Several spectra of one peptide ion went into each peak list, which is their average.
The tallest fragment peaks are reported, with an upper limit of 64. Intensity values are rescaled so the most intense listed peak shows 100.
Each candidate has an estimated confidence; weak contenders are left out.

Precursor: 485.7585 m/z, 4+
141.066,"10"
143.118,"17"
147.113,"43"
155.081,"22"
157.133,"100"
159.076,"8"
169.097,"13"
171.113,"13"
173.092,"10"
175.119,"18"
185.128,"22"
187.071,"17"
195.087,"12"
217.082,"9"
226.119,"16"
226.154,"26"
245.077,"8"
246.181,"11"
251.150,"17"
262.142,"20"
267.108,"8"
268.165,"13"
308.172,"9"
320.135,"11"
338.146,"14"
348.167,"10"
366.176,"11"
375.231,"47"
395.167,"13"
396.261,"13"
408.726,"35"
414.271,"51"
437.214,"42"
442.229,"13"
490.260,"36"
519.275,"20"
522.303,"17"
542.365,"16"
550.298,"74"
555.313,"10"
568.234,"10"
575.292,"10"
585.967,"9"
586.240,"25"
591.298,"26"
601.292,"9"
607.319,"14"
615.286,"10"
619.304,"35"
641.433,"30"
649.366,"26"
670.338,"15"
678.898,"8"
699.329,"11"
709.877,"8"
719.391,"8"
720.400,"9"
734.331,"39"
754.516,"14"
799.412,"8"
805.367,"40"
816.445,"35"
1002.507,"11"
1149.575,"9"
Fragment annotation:
y1 +K	147.11
y2 +D	262.14
y5 +TDI	591.30
y6 +K	719.39
y7 +P	816.45
y7(2+)	408.73
y9 +GE	1002.51
y10 +F	1149.58
y10(2+)	575.29
y13(2+) +GIV	709.88
y14(3+) +H	519.28
y16(3+) +AE	585.97
b2 +AL	185.13
y7-NH3	799.41
a2	157.13
HGI internal	308.17
AEH-H2O internal	320.14
AEH internal	338.15
AEHG internal	395.17
EHGI internal	437.21
PKTD internal	442.23
PKTDI internal	555.31
PKTDID internal	670.34
Rank 1: ALAEHGIVFGEPKTDIDK (confidence 0.99)
Mods: none
Molecular formula: C87H138N22O28
Calculated mass: 1939.0051 Da
Matched intensity: 38%
Backbone bonds with an ion: 10 of 17
Organism: Escherichia coli

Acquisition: Species of origin: Escherichia coli. The fragmentation method was HCD.